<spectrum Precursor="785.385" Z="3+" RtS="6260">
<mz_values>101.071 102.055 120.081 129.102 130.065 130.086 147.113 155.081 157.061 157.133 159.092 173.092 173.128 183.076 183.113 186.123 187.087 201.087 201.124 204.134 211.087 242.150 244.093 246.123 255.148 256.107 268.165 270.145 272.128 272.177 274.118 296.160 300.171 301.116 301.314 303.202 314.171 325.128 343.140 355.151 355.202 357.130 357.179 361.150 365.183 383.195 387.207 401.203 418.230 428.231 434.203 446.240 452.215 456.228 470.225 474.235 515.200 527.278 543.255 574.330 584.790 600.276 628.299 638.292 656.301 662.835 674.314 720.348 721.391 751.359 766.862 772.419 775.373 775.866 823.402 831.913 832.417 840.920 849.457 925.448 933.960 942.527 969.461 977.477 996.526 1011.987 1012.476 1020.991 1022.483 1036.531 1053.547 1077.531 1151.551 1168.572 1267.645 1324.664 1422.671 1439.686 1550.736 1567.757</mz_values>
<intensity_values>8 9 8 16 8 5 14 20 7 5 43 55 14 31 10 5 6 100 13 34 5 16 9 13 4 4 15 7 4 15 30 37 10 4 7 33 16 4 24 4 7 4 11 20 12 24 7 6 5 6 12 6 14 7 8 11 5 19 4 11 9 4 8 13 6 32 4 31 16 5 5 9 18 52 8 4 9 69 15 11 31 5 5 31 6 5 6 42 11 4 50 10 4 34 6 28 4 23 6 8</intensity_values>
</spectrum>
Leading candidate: EALSSWLQDGVDGFQFRDVGK (0.99)
Modified residues: none | Monoisotopic mass: 2353.1339 Da | Cleavages seen: 18 of 20 | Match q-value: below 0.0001 | Organism: Mus musculus
Labelled peaks:
101.071,imm Q
102.055,a1
120.081,imm F
129.102,y1-H2O
130.086,y1-NH3
147.113,y1
159.092,imm W
173.092,a2
173.128,int. LS-CO
183.076,b2-H2O
183.113,int. LS-H2O
186.123,y2-H2O
201.087,b2
201.124,int. LS
204.134,y2
242.150,int. LQ
244.093,int. QD
246.123,int. SW-CO
256.107,int. SW-H2O
272.177,int. WL-CO
274.118,int. SW
296.160,b3-H2O
300.171,int. WL
301.116,int. QDG
303.202,y3
314.171,b3
343.140,int. SSW-H2O
357.179,int. LQD
361.150,int. SSW
383.195,b4-H2O
401.203,b4
418.230,y4
428.231,int. WLQ
470.225,b5-H2O
474.235,int. LSSW
527.278,y9++
543.255,int. WLQD
574.330,y5
584.790,y10++
656.301,b6-H2O
662.835,y12++
674.314,b6
720.348,y13++
775.373,y14-H2O++
775.866,y14-NH3++
831.913,y15-H2O++
840.920,y15++
849.457,y7
925.448,y16-NH3++
933.960,y16++
977.477,y17++
996.526,y8
1011.987,y18-H2O++
1012.476,b9-H2O
1020.991,y18++
1053.547,y9
1077.531,y19++
1151.551,y10-NH3
1168.572,y10
1267.645,y11
1324.664,y12
1422.671,y13-NH3
1439.686,y13
1550.736,y14-NH3
1567.757,y14

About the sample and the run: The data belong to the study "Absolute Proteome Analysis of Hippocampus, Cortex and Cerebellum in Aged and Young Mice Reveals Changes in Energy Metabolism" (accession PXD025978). Source organism: Mus musculus. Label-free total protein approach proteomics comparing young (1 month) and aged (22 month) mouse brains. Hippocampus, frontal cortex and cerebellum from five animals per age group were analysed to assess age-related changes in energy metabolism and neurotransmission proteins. Conditions of this sample: strain: C57BL/10J; extract: SDS lysate, MED FASP LysC and trypsin digest. The digest was prepared with trypsin. Instrument: Q Exactive HF; fragmentation: HCD.